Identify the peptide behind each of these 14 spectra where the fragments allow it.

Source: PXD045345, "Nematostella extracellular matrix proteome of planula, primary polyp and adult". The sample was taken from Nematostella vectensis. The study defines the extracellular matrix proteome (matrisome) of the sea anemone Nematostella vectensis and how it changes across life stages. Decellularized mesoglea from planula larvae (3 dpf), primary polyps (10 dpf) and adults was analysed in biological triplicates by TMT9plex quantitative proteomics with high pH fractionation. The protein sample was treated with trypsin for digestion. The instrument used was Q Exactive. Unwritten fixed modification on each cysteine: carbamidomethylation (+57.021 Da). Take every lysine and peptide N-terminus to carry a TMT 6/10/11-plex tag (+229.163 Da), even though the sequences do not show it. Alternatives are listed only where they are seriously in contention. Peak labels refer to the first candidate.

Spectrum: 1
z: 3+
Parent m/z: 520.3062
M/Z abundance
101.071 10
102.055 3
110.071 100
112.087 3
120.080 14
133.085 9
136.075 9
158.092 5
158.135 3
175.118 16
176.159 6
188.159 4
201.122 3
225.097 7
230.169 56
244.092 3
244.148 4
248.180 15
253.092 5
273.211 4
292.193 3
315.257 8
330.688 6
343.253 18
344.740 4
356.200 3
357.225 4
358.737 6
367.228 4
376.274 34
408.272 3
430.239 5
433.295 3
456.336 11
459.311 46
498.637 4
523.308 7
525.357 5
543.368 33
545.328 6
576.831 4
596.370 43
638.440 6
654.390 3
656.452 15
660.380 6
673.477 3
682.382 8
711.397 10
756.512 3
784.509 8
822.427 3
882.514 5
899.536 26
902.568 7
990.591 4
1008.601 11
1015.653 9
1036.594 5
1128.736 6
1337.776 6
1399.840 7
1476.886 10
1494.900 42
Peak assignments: 376.274 = y1; 523.308 = y2; 330.688 = y3(2+); 343.253 = b1; 456.336 = b2; 543.368 = b3; 656.452 = b4; 784.509 = b5; 899.536 = b6; 1036.594 = b7; 459.311 = y2-64; 596.370 = y3-64; 711.397 = y4-64; 525.357 = b3-18; 638.440 = b4-18; 882.514 = b6-17; 315.257 = a1; 756.512 = a5; 1008.601 = a7; 101.071 = imm Q; 110.071 = imm H; 230.169 = tag ion
Likeliest peptide: ILSLQDHM[Oxidation]K (prob. 0.99)

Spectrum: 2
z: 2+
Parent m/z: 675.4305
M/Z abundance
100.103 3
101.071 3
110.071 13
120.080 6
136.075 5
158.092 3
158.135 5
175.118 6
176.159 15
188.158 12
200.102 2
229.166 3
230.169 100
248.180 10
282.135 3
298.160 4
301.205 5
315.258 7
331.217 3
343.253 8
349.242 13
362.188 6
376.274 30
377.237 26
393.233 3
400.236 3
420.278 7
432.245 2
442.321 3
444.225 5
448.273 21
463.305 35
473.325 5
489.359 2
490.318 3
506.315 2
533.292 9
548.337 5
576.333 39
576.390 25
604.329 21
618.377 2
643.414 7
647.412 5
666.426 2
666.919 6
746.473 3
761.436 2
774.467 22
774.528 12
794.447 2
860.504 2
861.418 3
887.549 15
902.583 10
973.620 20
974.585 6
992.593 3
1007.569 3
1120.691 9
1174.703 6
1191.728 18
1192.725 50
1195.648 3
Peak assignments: 376.274 = y1; 463.305 = y2; 576.390 = y3; 774.528 = y5; 902.583 = y6; 973.620 = y7; 377.237 = b1; 448.273 = b2; 576.333 = b3; 774.467 = b5; 887.549 = b6; 974.585 = b7; 349.242 = a1; 420.278 = a2; 548.337 = a3; 746.473 = a5; 666.426 = p-18(2+); 666.919 = p-17(2+); 200.102 = internal AQ; 101.071 = imm Q; 120.080 = imm F; 230.169 = tag ion
Likeliest peptide: FAQVVISK (prob. 0.75)

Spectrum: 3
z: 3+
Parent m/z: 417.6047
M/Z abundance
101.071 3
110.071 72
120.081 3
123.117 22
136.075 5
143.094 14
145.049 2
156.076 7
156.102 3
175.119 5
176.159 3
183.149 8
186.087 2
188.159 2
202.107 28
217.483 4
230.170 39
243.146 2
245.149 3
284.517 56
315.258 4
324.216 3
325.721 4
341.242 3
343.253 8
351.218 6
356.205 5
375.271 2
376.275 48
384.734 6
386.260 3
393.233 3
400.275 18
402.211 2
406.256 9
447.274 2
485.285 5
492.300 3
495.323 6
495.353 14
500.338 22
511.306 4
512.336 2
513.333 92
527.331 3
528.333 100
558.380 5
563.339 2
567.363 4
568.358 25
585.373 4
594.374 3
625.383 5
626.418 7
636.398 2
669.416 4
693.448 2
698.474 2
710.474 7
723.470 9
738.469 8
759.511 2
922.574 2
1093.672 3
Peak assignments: 376.275 = y1; 513.333 = y2; 626.418 = y3; 723.470 = y4; 284.517 = y5(3+); 343.253 = b1; 400.275 = b2; 528.333 = b3; 625.383 = b4; 738.469 = b5; 495.323 = y2-18; 511.306 = b3-17; 315.258 = a1; 500.338 = a3; 710.474 = a5; 186.087 = internal GQ; 101.071 = imm Q; 110.071 = imm H; 230.170 = tag ion
Likeliest peptide: LGQPLHK (prob. 0.95)

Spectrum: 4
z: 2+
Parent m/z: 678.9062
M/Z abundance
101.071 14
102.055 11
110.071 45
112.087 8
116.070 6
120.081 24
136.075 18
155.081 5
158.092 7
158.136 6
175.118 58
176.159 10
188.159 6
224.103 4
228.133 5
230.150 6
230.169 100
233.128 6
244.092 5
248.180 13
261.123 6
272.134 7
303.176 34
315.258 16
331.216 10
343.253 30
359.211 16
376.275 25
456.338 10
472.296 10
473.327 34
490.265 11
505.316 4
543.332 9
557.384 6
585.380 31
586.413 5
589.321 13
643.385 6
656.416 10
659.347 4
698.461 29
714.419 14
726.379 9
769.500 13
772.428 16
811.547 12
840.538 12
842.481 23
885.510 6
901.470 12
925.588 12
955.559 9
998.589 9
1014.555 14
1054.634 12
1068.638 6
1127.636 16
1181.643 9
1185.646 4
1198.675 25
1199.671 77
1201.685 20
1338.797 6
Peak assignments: 175.118 = y1; 303.176 = y2; 659.347 = y5; 772.428 = y6; 901.470 = y7; 1014.555 = y8; 343.253 = b1; 456.338 = b2; 585.380 = b3; 698.461 = b4; 811.547 = b5; 925.588 = b6; 1054.634 = b7; 158.092 = y1-17; 315.258 = a1; 557.384 = a3; 101.071 = imm Q; 102.055 = imm E; 112.087 = imm R-17; 230.169 = tag ion
Likeliest peptide: LLELLNEQR (prob. 0.98)

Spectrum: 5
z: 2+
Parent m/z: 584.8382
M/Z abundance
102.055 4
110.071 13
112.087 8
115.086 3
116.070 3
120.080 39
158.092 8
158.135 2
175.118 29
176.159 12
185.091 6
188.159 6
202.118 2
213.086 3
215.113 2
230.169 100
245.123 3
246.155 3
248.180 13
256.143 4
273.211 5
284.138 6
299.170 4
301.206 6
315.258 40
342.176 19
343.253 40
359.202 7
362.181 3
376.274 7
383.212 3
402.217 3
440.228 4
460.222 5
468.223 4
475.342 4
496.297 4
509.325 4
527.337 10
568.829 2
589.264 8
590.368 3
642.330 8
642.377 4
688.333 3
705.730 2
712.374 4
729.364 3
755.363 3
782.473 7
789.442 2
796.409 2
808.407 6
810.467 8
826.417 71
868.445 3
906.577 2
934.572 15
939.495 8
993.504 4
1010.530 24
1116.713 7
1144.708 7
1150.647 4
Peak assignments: 175.118 = y1; 359.202 = y3; 642.330 = y5; 729.364 = y6; 826.417 = y7; 343.253 = b1; 527.337 = b3; 810.467 = b5; 158.092 = y1-17; 245.123 = y2-17; 342.176 = y3-17; 808.407 = y7-18; 509.325 = b3-18; 315.258 = a1; 782.473 = a5; 468.223 = internal PSPW; 112.087 = imm R-17; 230.169 = tag ion
Likeliest peptide: IPSPWPSR (prob. 0.85)

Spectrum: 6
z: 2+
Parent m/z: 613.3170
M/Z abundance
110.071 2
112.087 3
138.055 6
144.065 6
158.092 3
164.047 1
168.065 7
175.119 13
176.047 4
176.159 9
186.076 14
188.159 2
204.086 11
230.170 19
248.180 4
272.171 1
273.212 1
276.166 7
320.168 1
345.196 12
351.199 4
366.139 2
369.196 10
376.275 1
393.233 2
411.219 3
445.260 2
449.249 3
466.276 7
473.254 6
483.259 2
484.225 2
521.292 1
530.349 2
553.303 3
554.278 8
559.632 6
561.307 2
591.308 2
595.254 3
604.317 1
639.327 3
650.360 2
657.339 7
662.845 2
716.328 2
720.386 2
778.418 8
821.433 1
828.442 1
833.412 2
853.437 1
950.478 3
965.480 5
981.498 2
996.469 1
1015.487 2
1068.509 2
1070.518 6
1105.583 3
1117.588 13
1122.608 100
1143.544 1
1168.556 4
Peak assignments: no assignments
Likeliest peptide: no peptide assigned

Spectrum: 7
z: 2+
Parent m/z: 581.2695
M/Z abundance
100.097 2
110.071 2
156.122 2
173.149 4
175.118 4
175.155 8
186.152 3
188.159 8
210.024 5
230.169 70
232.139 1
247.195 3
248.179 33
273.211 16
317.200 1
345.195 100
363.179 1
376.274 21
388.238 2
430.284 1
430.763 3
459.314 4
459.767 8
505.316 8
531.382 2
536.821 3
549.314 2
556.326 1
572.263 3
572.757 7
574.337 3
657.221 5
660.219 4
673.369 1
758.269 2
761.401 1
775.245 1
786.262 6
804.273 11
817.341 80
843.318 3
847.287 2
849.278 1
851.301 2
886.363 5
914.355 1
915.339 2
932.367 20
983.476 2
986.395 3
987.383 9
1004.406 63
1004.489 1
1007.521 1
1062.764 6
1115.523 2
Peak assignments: no assignments
Likeliest peptide: unidentified

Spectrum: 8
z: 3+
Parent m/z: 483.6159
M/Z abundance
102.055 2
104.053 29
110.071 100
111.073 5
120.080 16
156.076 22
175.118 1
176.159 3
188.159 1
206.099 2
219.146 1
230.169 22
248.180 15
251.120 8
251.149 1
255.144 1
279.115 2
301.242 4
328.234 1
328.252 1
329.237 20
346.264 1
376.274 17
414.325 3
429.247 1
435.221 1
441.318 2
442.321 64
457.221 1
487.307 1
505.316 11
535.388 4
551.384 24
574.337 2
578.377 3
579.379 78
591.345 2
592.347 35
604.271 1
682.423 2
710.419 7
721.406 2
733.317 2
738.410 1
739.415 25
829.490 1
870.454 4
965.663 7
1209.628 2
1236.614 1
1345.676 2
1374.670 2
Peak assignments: 376.274 = y1; 505.316 = y2; 592.347 = y3; 739.415 = y4; 870.454 = y5; 329.237 = b1; 442.321 = b2; 579.379 = b3; 710.419 = b4; 429.247 = b5(2+); 487.307 = y2-18; 574.337 = y3-18; 721.406 = y4-18; 301.242 = a1; 414.325 = a2; 551.384 = a3; 682.423 = a4; 251.120 = internal MF-28; 251.149 = internal LH; 279.115 = internal MF; 102.055 = imm E; 104.053 = imm M; 110.071 = imm H; 120.080 = imm F; 230.169 = tag ion; 111.073 = imm H 13C
Likeliest peptide: VLHMFSEK (prob. 0.99)

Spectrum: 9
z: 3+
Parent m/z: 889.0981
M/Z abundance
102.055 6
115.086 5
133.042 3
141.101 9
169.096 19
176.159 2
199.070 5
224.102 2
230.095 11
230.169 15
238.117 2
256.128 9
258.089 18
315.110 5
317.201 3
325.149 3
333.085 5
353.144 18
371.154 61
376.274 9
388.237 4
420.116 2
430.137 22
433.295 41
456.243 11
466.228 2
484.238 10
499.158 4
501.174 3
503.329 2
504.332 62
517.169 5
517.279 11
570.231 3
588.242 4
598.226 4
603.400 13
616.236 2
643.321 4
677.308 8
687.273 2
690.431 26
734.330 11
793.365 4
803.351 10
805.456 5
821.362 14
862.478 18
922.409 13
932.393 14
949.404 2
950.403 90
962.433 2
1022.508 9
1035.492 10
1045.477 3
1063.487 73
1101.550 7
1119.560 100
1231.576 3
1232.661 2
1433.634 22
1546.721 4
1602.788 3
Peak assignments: no assignments
Likeliest peptide: no reliable match

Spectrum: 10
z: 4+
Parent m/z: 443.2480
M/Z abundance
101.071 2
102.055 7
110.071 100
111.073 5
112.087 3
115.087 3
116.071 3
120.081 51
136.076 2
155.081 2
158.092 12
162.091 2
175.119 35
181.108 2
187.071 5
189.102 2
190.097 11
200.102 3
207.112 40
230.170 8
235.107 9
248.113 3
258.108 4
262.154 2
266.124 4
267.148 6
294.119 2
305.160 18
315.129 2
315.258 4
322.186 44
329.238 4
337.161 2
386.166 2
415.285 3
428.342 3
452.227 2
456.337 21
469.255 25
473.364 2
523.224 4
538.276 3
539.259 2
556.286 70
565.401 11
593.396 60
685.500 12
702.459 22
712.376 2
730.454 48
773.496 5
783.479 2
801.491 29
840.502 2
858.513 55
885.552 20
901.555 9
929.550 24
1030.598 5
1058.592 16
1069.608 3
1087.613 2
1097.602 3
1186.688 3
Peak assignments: 175.119 = y1; 322.186 = y2; 469.255 = y3; 556.286 = y4; 712.376 = y6; 456.337 = b2; 593.396 = b3; 730.454 = b4; 801.491 = b5; 858.513 = b6; 929.550 = b7; 1058.592 = b8; 158.092 = y1-17; 305.160 = y2-17; 452.227 = y3-17; 538.276 = y4-18; 539.259 = y4-17; 783.479 = b5-18; 840.502 = b6-18; 1097.602 = b9-18; 315.258 = a1; 428.342 = a2; 565.401 = a3; 702.459 = a4; 773.496 = a5; 901.555 = a7; 1030.598 = a8; 187.071 = internal EG; 200.102 = internal AGA; 207.112 = internal SF-28; 235.107 = internal SF; 258.108 = internal GAE; 266.124 = internal HAG; 315.129 = internal GAEG; 337.161 = internal HAGA; 102.055 = imm E; 110.071 = imm H; 112.087 = imm R-17; 120.081 = imm F; 230.170 = tag ion; 111.073 = imm H 13C
Likeliest peptide: LLHHAGAEGVSFFR (prob. 0.99)

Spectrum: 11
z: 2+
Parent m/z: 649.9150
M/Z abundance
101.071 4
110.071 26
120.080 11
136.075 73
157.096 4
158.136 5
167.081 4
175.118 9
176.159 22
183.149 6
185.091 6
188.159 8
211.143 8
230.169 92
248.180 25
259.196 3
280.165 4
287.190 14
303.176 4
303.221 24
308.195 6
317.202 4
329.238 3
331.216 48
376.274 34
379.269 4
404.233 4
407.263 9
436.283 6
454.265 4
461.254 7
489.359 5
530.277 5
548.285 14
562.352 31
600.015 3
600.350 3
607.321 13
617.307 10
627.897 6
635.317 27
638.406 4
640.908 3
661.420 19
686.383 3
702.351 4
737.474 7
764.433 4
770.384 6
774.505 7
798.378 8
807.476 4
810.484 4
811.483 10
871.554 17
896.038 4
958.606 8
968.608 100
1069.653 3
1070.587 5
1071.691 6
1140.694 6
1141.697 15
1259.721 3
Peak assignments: 376.274 = y1; 562.352 = y2; 661.420 = y3; 774.505 = y4; 871.554 = y5; 436.283 = y5(2+); 968.608 = y6; 331.216 = b1; 638.406 = b4; 737.474 = b5; 303.221 = a1; 640.908 = p-18(2+); 308.195 = internal PPL; 407.263 = internal PPLV; 230.169 = tag ion
Likeliest peptide: TPPLVWK (prob. 0.95)

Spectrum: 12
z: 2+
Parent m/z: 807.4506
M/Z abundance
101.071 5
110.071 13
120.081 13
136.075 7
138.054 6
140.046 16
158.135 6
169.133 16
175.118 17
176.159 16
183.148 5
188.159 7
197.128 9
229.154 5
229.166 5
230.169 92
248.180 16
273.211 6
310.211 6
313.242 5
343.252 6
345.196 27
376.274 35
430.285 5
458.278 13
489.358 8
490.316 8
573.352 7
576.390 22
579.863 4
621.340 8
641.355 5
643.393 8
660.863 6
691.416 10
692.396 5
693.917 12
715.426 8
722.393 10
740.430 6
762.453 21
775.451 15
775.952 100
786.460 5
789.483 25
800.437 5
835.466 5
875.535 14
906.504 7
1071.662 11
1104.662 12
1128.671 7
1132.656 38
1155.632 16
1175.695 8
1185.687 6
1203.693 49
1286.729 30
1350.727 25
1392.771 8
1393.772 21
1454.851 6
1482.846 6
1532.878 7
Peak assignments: 376.274 = y1; 490.316 = y2; 345.196 = b1; 458.278 = b2; 621.340 = b3; 722.393 = b4; 835.466 = b5; 906.504 = b6; 573.352 = y3-64; 715.426 = y5-64; 430.285 = a2; 775.451 = p-64(2+); 136.075 = imm Y; 230.169 = tag ion
Likeliest peptide: DLYTLAAM[Oxidation]NK (prob. 0.90)

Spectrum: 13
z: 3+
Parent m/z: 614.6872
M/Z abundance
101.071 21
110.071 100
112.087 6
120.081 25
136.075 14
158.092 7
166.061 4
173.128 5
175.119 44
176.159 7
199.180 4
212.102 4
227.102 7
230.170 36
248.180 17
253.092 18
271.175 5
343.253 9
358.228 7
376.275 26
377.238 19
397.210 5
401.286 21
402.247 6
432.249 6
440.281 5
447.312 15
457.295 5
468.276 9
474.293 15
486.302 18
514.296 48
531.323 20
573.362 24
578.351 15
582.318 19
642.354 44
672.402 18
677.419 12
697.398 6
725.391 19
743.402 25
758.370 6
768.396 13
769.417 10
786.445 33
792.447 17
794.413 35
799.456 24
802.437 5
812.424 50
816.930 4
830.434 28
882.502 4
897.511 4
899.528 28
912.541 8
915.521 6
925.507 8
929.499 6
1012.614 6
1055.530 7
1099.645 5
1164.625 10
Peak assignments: 175.119 = y1; 401.286 = y3; 672.402 = y6; 786.445 = y7; 899.528 = y8; 1012.614 = y9; 1099.645 = y10; 377.238 = b1; 514.296 = b2; 642.354 = b3; 743.402 = b4; 830.434 = b5; 158.092 = y1-17; 271.175 = y2-17; 769.417 = y7-17; 882.502 = y8-17; 725.391 = b4-18; 812.424 = b5-18; 925.507 = b6-18; 486.302 = a2; 802.437 = a5; 101.071 = imm Q; 110.071 = imm H; 112.087 = imm R-17; 120.081 = imm F; 230.170 = tag ion
Likeliest peptide: FHQTSILNGVDLLR (prob. 0.99)

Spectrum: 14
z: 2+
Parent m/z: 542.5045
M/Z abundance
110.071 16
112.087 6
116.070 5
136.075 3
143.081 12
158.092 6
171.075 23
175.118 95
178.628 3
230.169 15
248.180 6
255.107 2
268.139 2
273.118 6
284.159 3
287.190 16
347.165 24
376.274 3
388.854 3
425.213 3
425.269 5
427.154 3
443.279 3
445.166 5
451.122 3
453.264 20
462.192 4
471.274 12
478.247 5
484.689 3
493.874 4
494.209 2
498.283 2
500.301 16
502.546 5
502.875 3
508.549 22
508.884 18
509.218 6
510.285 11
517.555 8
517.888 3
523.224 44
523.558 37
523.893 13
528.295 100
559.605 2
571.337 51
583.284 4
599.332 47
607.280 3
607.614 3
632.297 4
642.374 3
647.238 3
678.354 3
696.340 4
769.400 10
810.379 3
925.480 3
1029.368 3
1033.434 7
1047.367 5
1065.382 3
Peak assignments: no assignments
Likeliest peptide: not identified